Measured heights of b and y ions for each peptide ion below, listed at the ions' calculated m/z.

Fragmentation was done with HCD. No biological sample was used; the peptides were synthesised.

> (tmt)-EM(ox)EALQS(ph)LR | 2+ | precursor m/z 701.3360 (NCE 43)
175.1190:100 (y1)
288.2030:36 (y2)
359.2128:42 (b1)
506.2482:4 (b2)
635.2908:11 (b3)
706.3279:12 (b4)
819.4120:4 (b5)

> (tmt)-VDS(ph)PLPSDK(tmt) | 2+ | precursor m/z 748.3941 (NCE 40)
329.2386:34 (b1)
338.1974:2 (y4(2+))
376.2757:91 (y1)
443.2658:2 (y6(2+))
444.2656:75 (b2)
491.3027:11 (y2)
578.3347:7 (y3)
675.3875:100 (y4)
788.4716:7 (y5)
821.4008:2 (b5)
885.5243:28 (y6)

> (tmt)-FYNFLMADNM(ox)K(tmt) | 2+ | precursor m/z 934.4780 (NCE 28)
376.2757:39 (y1)
377.2386:78 (b1)
523.3112:19 (y2)
540.3019:45 (b2)
637.3541:93 (y3)
654.3448:55 (b3)
752.3810:24 (y4)
801.4133:62 (b4)
823.4181:42 (y5)
914.4974:81 (b5)
954.4586:54 (y6)
1045.5378:56 (b6)
1067.5427:30 (y7)
1116.5750:24 (b7)
1214.6111:21 (y8)
1231.6019:100 (b8)
1328.6541:23 (y9)
1345.6448:14 (b9)
1491.7173:19 (y10)

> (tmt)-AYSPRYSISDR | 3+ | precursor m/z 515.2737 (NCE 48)
175.1190:100 (y1)
290.1459:5 (y2)
301.2073:46 (b1)
377.1779:14 (y3)
402.7319:10 (b5(2+))
464.2707:37 (b2)
484.2636:2 (b6(2+))
490.2620:7 (y4)
497.2592:4 (y8(2+))
527.7796:7 (b7(2+))
540.7753:1 (y9(2+))
551.3027:35 (b3)
577.2940:18 (y5)
622.3069:1 (y10(2+))
648.3555:1 (b4)
685.3511:1 (b10(2+))
740.3574:12 (y6)

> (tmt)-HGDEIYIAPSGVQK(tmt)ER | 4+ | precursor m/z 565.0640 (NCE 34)
175.1190:2 (y1)
270.1424:6 (b3(2+))
334.6637:15 (b4(2+))
367.2291:1 (b1)
377.2224:16 (y8(3+))
391.2057:14 (b5(2+))
472.7374:8 (b6(2+))
473.2876:2 (y6(2+))
516.8036:8 (y7(2+))
529.2794:1 (b7(2+))
539.2775:6 (b3)
565.3300:100 (y8(2+))
600.8485:52 (y9(2+))
657.3906:29 (y10(2+))
668.3201:24 (b4)
738.9222:19 (y11(2+))
781.4042:20 (b5)
944.4675:9 (b6)
1129.6527:1 (y8)

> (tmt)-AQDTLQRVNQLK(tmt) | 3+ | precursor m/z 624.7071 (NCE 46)
301.2073:38 (b1)
376.2757:71 (y1)
429.2659:27 (b2)
489.3598:41 (y2)
521.7958:9 (b7(2+))
544.2928:100 (b3)
617.4184:12 (y3)
628.3514:8 (b9(2+))
645.3405:67 (b4)
664.9142:22 (y9(2+))
692.3807:9 (b10(2+))
731.4613:31 (y4)
758.4246:40 (b5)
830.5297:21 (y5)
886.4832:21 (b6)

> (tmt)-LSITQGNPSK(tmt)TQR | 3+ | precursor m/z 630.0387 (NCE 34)
175.1190:100 (y1)
343.2543:75 (b1)
430.2863:50 (b2)
473.2876:50 (y6(2+))
543.3704:50 (b3)
644.4180:25 (b4)

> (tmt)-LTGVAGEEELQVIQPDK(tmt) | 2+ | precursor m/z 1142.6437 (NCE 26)
343.2543:17 (b1)
376.2757:56 (y1)
444.3019:11 (b2)
491.3027:3 (y2)
501.3234:12 (b3)
588.3555:100 (y3)
600.3918:28 (b4)
671.4290:21 (b5)
716.4140:32 (y4)
728.4504:8 (b6)
829.4981:27 (y5)
857.4930:16 (b7)
928.5665:14 (y6)
986.5356:14 (b8)
1056.6251:10 (y7)
1115.5781:26 (b9)
1169.7091:8 (y8)
1228.6622:20 (b10)
1298.7517:7 (y9)
1356.7208:31 (b11)
1427.7943:8 (y10)
1455.7892:30 (b12)
1556.8369:2 (y11)
1568.8733:30 (b13)
1613.8584:11 (y12)
1684.8955:10 (y13)
1696.9319:28 (b14)
1783.9639:1 (y14)
1840.9854:4 (y15)
1909.0116:10 (b16)
1942.0331:5 (y16)

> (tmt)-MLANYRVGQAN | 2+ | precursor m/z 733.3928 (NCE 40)
133.0608:47 (y1)
204.0979:17 (y2)
361.2107:100 (b1)
474.2948:61 (b2)
489.7733:17 (b6(2+))
539.3074:4 (b7(2+))
545.3318:48 (b3)
631.8475:15 (b9(2+))
659.3748:77 (b4)
667.3660:10 (b10(2+))
807.4108:9 (y7)
822.4381:21 (b5)
992.4908:14 (y9)
1105.5748:13 (y10)